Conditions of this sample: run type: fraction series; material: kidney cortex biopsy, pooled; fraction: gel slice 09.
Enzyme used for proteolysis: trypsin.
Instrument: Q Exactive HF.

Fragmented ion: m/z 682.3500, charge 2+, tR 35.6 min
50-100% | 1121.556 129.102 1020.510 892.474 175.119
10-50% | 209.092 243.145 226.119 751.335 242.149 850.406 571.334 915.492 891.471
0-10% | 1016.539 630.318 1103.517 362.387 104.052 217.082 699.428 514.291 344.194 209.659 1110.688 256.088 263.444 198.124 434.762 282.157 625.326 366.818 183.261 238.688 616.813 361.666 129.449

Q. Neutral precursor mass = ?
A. The m/z less the proton mass (1.00728), all multiplied by 2, is 1362.685 Da.

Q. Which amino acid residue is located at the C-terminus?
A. Arginine [R].

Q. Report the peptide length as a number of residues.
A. 12 residues in total.

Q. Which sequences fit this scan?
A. NKTGLVSSTWDR (confident)

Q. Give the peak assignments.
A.
  175.12 y1+
  226.12 b2-NH3+
  243.15 b2+
  344.19 b3+
  616.81 y11-NH3++
  625.33 y11++
  751.34 y6+
  850.41 y7+
  1020.51 y9+
  1121.56 y10+